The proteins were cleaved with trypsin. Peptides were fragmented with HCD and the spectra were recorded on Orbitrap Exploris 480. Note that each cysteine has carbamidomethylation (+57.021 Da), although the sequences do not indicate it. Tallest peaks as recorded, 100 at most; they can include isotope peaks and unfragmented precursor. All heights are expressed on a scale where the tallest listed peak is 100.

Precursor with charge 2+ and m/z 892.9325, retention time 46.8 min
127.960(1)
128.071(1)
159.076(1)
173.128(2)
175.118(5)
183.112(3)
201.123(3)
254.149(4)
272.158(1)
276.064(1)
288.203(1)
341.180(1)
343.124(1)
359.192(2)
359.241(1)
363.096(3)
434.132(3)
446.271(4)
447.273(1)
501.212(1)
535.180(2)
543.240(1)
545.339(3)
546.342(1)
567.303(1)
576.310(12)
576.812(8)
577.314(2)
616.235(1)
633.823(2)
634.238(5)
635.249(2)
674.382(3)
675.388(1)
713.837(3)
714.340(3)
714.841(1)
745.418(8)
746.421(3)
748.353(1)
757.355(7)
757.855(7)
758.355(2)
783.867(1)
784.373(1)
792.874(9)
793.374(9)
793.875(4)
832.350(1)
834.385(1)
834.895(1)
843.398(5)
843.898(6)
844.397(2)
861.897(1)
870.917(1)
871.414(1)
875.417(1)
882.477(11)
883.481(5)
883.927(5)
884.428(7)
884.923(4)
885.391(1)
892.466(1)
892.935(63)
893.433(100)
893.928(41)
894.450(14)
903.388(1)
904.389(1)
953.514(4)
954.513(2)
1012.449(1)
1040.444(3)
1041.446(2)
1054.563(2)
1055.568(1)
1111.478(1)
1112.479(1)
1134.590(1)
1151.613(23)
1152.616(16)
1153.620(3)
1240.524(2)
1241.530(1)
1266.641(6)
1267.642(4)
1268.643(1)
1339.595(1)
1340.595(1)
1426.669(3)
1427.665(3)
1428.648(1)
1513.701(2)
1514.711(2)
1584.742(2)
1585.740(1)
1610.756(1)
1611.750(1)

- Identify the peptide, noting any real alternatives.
  VTASCDPTAHAEVSAIR 99%

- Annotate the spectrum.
  159.076 AS internal
173.128 a2+
175.118 y1+
183.112 b2-H2O+
201.123 b2+
254.149 b3-H2O+
272.158 b3+
276.064 CD internal
288.203 y2+
341.180 b4-H2O+
359.192 b4+
359.241 y3+
363.096 SCD internal
434.132 ASCD internal
446.271 y4+
447.273 y4+ M+1
501.212 b5-H2O+
545.339 y5+
546.342 y5+ M+1
567.303 y11-H2O++
576.310 y11++
576.812 y11++ M+1
577.314 y11++ M+2
616.235 b6-H2O+
633.823 y12++
674.382 y6+
675.388 y6+ M+1
713.837 y13++
714.340 y13++ M+1
714.841 y13++ M+2
745.418 y7+
746.421 y7+ M+1
748.353 y14-H2O++
757.355 y14++
757.855 y14++ M+1
758.355 y14++ M+2
783.867 y15-H2O++
784.373 y15-H2O++ M+1
792.874 y15++
793.374 y15++ M+1
793.875 y15++ M+2
832.350 b8+
834.385 y16-H2O++
843.398 y16++
843.898 y16++ M+1
844.397 y16++ M+2
882.477 y8+
883.481 y8+ M+1
883.927 p-H2O++
884.428 p-H2O++ M+1
884.923 p-H2O++ M+2
892.935 p++
893.433 p++ M+1
893.928 p++ M+2
903.388 b9+
904.389 b9+ M+1
953.514 y9+
954.513 y9+ M+1
1012.449 a10+
1040.444 b10+
1041.446 b10+ M+1
1054.563 y10+
1055.568 y10+ M+1
1111.478 b11+
1112.479 b11+ M+1
1134.590 y11-NH3+
1151.613 y11+
1152.616 y11+ M+1
1153.620 y11+ M+2
1240.524 b12+
1241.530 b12+ M+1
1266.641 y12+
1267.642 y12+ M+1
1268.643 y12+ M+2
1339.595 b13+
1340.595 b13+ M+1
1426.669 y13+
1427.665 y13+ M+1
1513.701 y14+
1514.711 y14+ M+1
1584.742 y15+
1585.740 y15+ M+1
1610.756 b16+
1611.750 b16+ M+1

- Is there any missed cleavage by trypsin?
  Zero missed sites.